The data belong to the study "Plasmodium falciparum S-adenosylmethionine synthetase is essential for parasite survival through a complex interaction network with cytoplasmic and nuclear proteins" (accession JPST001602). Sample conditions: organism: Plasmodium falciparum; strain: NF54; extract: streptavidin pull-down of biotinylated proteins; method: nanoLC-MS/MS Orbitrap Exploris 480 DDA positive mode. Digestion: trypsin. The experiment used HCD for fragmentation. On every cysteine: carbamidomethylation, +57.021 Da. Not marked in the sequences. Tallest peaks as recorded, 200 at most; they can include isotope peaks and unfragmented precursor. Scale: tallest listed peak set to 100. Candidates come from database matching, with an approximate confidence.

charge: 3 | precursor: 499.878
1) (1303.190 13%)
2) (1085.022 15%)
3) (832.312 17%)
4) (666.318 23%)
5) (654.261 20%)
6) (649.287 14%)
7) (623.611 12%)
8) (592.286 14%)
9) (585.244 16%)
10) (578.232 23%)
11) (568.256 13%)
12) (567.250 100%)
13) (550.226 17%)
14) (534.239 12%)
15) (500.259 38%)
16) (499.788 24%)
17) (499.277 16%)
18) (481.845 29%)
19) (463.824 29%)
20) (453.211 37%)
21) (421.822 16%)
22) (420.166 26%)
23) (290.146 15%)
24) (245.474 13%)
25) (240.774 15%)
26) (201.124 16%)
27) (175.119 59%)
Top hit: EGHNFSCVNYDR [almost certain, 99%]
Mods: only the fixed ones
Formula: C62H88N20O22S
Monoisotopic mass: 1496.6103 Da
Intensity explained: 56%
Bonds covered: 6 of 11
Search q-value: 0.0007
Neutral mass: 1496.612 Da
Order taken from the database: E1-F5, S6-C7
Peaks accounted for: y1 175.119 | y2 290.146 | y3 453.211 | y4 567.250 | y5 666.318 | b5 585.244 | b7 832.312 | y4-NH3 550.226 | y5-NH3 649.287 | b4-H2O 420.166 | b6-H2O 654.261 | y4 13C 568.256